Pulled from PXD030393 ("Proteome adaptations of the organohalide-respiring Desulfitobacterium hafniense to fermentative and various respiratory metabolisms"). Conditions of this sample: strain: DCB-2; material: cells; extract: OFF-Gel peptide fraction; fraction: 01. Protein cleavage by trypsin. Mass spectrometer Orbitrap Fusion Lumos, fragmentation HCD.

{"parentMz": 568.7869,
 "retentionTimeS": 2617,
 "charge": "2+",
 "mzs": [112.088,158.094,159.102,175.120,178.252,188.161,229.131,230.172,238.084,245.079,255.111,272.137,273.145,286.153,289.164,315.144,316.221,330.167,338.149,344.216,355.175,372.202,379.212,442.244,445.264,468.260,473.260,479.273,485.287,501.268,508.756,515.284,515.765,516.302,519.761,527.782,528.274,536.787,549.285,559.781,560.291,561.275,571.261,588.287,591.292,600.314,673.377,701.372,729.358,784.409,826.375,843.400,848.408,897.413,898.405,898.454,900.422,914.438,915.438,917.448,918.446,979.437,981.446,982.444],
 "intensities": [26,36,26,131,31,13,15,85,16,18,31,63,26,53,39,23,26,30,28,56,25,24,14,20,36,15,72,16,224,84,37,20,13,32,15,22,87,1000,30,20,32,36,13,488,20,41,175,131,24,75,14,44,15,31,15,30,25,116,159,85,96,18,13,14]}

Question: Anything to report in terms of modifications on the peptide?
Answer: Yes. Reportable: a TMT 6/10/11-plex tag on the N-terminus and oxidation on M5.

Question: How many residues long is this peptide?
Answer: A total of 7 residues.

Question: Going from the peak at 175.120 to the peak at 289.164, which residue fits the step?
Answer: Observed difference: 114.044. Matching residue: asparagine (N). Residue mass: 114.043.

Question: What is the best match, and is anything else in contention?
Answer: (+229.16)-NEDIM(+15.99)NR
How sure: 0.99

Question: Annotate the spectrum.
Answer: 175.120 [y1] | 289.164 [y2] | 549.285 [y4] | 344.216 [b1] | 473.260 [b2] | 588.287 [b3] | 701.372 [b4] | 848.408 [b5] | 158.094 [y1-NH3] | 272.137 [y2-NH3] | 372.202 [y3-CH4SO] | 485.287 [y4-CH4SO] | 600.314 [y5-CH4SO] | 729.358 [y6-CH4SO] | 571.261 [b3-NH3] | 784.409 [b5-CH4SO] | 898.454 [b6-CH4SO] | 316.221 [a1] | 445.264 [a2] | 560.291 [a3] | 673.377 [a4] | 536.787 [p-CH4SO²⁺] | 559.781 [p-H2O²⁺] | 112.088 [immonium R-NH3] | 230.172 [tag ion]

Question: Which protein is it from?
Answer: Transcriptional regulator, CdaR (Dhaf_2339, B8FTD6), residues 161 to 167.

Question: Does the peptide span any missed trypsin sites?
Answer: No missed sites.

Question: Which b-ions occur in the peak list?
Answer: b1, b2, b3, b4 and b5.

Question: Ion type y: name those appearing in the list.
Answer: y1, y2 and y4.